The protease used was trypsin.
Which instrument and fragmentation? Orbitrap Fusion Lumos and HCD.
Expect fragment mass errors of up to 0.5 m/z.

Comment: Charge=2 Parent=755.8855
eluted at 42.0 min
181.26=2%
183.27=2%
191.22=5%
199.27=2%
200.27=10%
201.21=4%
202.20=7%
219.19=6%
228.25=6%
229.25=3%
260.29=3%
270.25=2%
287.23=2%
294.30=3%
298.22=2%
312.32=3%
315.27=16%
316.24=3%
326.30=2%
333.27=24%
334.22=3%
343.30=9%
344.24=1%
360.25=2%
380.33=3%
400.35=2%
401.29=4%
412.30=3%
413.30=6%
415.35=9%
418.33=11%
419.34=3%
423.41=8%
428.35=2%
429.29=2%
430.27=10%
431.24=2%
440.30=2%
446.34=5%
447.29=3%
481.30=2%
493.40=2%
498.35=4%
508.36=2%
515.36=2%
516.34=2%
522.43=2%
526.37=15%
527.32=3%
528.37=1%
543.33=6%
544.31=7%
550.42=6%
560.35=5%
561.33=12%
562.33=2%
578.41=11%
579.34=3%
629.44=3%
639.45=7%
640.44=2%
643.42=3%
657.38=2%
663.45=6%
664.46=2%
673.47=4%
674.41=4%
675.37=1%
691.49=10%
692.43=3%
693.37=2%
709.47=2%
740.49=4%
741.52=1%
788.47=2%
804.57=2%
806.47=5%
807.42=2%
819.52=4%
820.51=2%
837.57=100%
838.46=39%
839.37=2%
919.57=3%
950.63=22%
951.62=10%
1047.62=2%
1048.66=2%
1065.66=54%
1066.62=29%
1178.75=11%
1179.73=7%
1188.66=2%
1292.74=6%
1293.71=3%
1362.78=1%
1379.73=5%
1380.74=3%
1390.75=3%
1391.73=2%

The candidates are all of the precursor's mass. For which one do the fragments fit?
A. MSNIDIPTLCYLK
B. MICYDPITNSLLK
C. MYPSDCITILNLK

The answer is A. Number of matched b and y ions: 17 for A, 4 for B and 4 for C.

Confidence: firm, 99%
Matched peaks: a2 at 191.22, b2 at 219.19, y2 at 260.29, b3-18 at 315.27, b3 at 333.27, a4 at 418.33, y3 at 423.41, b4-18 at 428.35, b4 at 446.34, y4 at 526.37, y4 isotope at 527.32, b5-18 at 543.33, b5-17 at 544.31, b5 at 561.33, b5 isotope at 562.33, y5 at 639.45, y5 isotope at 640.44, b6-17 at 657.38, b6 at 674.41, b6 isotope at 675.37, y6 at 740.49, y6 isotope at 741.52, y7-18 at 819.52, y7 at 837.57, y7 isotope at 838.46, y8 at 950.63, y8 isotope at 951.62, y9 at 1065.66, y9 isotope at 1066.62, y10 at 1178.75, y10 isotope at 1179.73, y11 at 1292.74, y11 isotope at 1293.71, y12 at 1379.73, y12 isotope at 1380.74